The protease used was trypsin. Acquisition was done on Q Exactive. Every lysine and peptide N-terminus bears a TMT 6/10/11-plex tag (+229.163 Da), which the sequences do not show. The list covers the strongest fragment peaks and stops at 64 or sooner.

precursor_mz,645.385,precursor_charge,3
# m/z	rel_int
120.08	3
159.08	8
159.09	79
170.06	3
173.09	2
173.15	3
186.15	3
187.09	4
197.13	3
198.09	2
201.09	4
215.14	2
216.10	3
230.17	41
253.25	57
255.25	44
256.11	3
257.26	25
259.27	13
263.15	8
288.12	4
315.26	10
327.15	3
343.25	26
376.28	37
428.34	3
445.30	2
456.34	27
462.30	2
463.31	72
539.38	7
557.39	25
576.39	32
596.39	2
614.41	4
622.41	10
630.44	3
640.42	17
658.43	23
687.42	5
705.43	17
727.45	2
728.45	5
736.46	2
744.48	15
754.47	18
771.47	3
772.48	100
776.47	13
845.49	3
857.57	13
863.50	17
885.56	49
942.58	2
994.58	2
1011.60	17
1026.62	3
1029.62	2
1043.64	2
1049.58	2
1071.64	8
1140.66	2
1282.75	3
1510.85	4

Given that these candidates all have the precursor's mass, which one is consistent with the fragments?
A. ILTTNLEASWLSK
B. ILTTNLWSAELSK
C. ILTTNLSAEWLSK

B.

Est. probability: 0.99
Fragment annotation: 772.48: b5 | 159.09: Imm-W | 463.31: y2 | 885.56: b6 | 230.17: whole tag | 376.28: y1 | 576.39: y3 | 456.34: b2 | 343.25: b1 | 557.39: b3 | 658.43: b4 | 754.47: b5-H2O | 705.43: y4 | 640.42: b4-H2O | 863.50: y6 | 744.48: a5 | 776.47: y5 | 857.57: a6 | 315.26: a1 | 159.08: int(SA) | 1071.64: b7 | 539.38: b3-H2O | 687.42: y4-H2O | 201.09: int(AE) | 288.12: int(SAE) | 630.44: a4 | 197.13: int(LT-H2O) | 845.49: y6-H2O | 428.34: a2 | 216.10: int(TN) | 198.09: int(TN-H2O) | 215.14: int(LT) | 173.09: int(AE-CO) | 1043.64: a7 | 445.30: y2-H2O | 1049.58: y7 | 1140.66: b8-H2O